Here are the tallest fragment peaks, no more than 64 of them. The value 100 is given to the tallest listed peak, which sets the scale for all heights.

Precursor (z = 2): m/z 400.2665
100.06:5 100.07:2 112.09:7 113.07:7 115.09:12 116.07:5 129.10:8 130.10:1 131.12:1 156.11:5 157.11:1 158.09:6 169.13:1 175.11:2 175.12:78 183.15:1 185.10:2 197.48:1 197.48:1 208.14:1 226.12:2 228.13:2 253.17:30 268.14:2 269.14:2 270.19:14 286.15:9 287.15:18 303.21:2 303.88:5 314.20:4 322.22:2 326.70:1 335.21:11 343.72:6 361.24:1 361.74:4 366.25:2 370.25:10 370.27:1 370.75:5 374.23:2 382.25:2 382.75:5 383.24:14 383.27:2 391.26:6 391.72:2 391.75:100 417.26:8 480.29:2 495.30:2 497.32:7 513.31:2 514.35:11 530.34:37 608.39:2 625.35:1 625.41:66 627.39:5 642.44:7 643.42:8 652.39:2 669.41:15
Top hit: RLLGKGR - toss-up or RLLGGKR - long shot
Two adjacent residues could be the other way round.
Observed mass: 798.518 Da
Ion assignments (top candidate): precursor-NH3 2+ (391.75), y1 (175.12), b6 (625.41), y5 (530.34), b2-NH3 (253.17), b2 (270.19), y4 (417.26), y6 (643.42), imm. R-NH3 (112.09), y1-NH3 (158.09), precursor-H2O 2+ (391.26), y5-NH3 (513.31), b3-NH3 (366.25), b6-NH3 (608.39), b3 (383.27), y6 2+ (322.22), y1-H2O (157.11)

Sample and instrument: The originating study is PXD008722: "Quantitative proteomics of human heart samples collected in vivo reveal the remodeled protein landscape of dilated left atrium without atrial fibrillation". The sample comes from Homo sapiens. Deep label-free proteomics of cardiac biopsies taken during mitral valve surgery from patients with mitral valve regurgitation and dilated left atrium but no atrial fibrillation, comparing right atrium, left atrium and left ventricle. These runs cover only right atrial biopsies from three individuals, each pre-fractionated into 12 high-pH fractions. Sample details: material: right atrium biopsy; clinical group: mitral valve regurgitation; fraction: 4. The peptides come from proteins digested with trypsin. Spectra from Q Exactive, fragmentation method HCD.